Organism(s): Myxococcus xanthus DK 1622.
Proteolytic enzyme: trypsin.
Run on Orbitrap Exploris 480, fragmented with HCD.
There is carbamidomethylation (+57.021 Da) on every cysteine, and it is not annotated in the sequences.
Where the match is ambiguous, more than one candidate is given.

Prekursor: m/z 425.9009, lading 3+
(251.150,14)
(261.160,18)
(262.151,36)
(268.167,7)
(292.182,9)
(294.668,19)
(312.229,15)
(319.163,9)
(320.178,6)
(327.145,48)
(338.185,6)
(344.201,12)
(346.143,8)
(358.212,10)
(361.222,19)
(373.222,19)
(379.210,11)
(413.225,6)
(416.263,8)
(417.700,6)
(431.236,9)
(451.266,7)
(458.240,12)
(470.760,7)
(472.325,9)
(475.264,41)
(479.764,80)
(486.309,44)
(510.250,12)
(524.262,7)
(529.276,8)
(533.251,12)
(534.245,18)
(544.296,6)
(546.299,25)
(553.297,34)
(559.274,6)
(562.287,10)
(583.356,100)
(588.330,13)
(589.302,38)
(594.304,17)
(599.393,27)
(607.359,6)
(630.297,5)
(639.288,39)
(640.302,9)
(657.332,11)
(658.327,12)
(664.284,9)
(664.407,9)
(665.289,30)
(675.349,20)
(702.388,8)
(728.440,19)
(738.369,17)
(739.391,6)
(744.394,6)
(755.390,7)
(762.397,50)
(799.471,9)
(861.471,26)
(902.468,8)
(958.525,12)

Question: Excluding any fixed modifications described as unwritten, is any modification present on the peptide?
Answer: The answer is yes: deamidation on N10.

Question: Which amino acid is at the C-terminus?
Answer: Lysine (K)

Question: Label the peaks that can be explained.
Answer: 319.163 [y_3]; 320.178 [y_9+++]; 338.185 [y_6++]; 431.236 [y_8++]; 470.760 [b_9-NH3++]; 479.764 [y_9++]; 544.296 [y_10-H2O++]; 553.297 [y_10++]; 562.287 [y_5]; 744.394 [y_7-H2O]; 762.397 [y_7]; 861.471 [y_8]; 958.525 [y_9]

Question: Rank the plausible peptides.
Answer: AVFPVSLKDN(deam)GK
Est. probability: 95%